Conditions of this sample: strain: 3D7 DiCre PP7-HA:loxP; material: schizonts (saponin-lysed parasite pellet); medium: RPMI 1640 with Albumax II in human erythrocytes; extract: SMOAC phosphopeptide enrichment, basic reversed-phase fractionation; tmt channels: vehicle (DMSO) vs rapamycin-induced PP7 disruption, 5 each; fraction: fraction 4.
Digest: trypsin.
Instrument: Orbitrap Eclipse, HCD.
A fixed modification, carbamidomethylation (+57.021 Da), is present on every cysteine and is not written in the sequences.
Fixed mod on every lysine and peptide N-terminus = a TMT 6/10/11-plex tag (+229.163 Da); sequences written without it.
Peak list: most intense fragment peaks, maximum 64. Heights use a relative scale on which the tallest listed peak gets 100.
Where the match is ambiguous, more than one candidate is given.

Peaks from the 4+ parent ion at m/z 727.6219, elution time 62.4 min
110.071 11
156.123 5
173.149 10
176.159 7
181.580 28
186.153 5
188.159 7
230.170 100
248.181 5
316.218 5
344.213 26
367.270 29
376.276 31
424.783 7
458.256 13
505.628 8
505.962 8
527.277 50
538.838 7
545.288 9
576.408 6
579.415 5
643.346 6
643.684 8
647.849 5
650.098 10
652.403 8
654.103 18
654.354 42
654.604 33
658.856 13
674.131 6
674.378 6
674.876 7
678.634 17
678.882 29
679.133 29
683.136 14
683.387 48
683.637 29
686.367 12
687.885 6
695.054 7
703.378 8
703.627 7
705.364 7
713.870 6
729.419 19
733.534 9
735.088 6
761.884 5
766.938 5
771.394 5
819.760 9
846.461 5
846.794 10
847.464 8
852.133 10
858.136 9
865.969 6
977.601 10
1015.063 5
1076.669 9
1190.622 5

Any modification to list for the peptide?
Yes, it is modified: phosphorylation on S3 and phosphorylation on S6.

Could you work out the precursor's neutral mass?
2906.458 Da = 4 × (m/z − 1.00728).

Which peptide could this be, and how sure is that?
- NNS[+79.9663]PKS[+79.9663]ENDNIVEDKK: high, 99%

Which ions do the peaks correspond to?
m/z 230.17: intact tag
m/z 527.28: b(3)-H3PO4
m/z 376.28: y(1)
m/z 367.27: y(2)²⁺
m/z 344.21: b(1)
m/z 458.26: b(2)
m/z 977.60: y(4)
m/z 733.53: y(2)
m/z 1076.67: y(5)
m/z 652.40: y(7)²⁺
m/z 538.84: y(5)²⁺
m/z 424.78: y(3)²⁺
m/z 865.97: y(11)-H3PO4²⁺
m/z 766.94: y(9)²⁺
m/z 316.22: a(1)

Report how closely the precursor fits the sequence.
Compared with the calculated m/z (727.6223), the error amounts to -0.5 ppm.

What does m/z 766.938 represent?
The peak at m/z 766.938 comes from y(9)²⁺, that is, the last 9 residues (NDNIVEDKK), charge 2+.

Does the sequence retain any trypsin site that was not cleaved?
Missed after K5 and K15; count 2.

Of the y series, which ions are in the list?
y1, y2, y3, y4, y5, y7 and y9.